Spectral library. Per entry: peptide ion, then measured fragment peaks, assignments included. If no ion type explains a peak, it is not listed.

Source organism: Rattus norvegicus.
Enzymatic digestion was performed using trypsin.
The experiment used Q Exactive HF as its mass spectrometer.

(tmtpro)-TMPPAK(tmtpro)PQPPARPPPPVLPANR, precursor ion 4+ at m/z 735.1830
175.1187 -> 4 [y1]
406.2617 -> 5 [b1]
537.3018 -> 8 [b2]
960.5608 -> 3 [y9]
1057.6144 -> 17 [y10]
1234.7458 -> 14 [b6]
1459.8579 -> 6 [b8]
1478.8575 -> 9 [y14]
1703.9681 -> 27 [y16]
1724.9944 -> 3 [b11]
1881.1003 -> 8 [b12]
2136.2727 -> 4 [y17]
2304.3596 -> 11 [y19]
2368.3789 -> 5 [b17]
2384.3904 -> 4 [y20-NH3]
2401.4136 -> 46 [y20]
2481.4634 -> 5 [b18]
2532.4529 -> 9 [y21]
2937.7080 -> 100 [precursor]
Chance of being right: 99%

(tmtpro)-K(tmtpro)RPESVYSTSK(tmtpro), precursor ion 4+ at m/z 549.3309
136.0757 -> 44 [Imm-Y]
305.2145 -> 25 [intact tag]
451.3199 -> 95 [y1]
538.3520 -> 93 [y2]
639.4059 -> 47 [y3]
726.4321 -> 42 [y4]
1119.7142 -> 17 [b4]
1189.7195 -> 23 [b5-NH3]
1206.7456 -> 33 [b5]
1277.8182 -> 27 [a6]
1288.7891 -> 21 [b6-NH3]
1305.8142 -> 49 [b6]
1440.8821 -> 56 [a7]
1468.8778 -> 84 [b7]
1527.9146 -> 38 [a8]
1537.8990 -> 47 [b8-H2O]
1555.9095 -> 75 [b8]
1628.9623 -> 21 [a9]
1638.9462 -> 32 [b9-H2O]
1656.9573 -> 24 [b9]
2194.3022 -> 100 [precursor]
Chance of being right: 99%